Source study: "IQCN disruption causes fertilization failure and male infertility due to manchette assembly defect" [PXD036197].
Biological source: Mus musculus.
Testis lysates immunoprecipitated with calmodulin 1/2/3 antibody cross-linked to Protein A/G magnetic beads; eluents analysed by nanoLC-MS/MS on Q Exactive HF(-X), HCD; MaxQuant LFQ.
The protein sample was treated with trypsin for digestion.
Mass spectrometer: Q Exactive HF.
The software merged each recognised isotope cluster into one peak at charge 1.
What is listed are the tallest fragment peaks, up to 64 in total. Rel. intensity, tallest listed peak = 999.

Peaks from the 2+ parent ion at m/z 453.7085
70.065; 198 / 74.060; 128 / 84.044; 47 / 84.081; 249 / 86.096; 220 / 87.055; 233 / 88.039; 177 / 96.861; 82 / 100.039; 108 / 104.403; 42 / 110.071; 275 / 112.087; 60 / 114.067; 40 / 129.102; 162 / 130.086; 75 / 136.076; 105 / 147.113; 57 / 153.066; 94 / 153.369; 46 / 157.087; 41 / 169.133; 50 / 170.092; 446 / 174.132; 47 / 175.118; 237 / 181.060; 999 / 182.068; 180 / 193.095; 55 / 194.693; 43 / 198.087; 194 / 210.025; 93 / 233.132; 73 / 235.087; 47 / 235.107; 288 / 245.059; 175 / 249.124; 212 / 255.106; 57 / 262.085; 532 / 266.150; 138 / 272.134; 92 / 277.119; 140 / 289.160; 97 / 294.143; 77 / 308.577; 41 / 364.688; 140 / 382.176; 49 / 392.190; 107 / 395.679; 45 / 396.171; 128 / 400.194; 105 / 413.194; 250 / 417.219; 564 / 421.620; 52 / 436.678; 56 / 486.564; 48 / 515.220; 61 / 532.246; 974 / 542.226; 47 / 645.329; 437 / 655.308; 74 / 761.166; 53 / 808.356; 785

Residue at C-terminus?
R, arginine.

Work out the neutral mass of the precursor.
In daltons, 905.402, from (m/z − 1.00728) × 2.

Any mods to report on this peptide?
Yes - oxidation on M2.

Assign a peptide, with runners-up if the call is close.
NM[Oxidation]IDQNR
P(correct): 0.99

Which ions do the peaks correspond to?
175.12 (y1+), 289.16 (y2+), 417.22 (y3+), 532.25 (y4+), 645.33 (y5+), 262.09 (b2+), 272.13 (y2-NH3+), 400.19 (y3-NH3+), 515.22 (y4-NH3+), 198.09 (b2-CH4SO+), 245.06 (b2-NH3+), 87.06 (a1+), 84.04 (imm Q-NH3), 86.10 (imm L/I), 88.04 (imm D), 112.09 (imm R-NH3)

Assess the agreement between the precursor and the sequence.
Calculation gives m/z 453.7085, hence an error of -0.1 ppm.

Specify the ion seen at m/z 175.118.
That's y1+ at m/z 175.118, in other words the last residue (R), charge 1+.

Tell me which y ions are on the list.
y1, y2, y3, y4 and y5.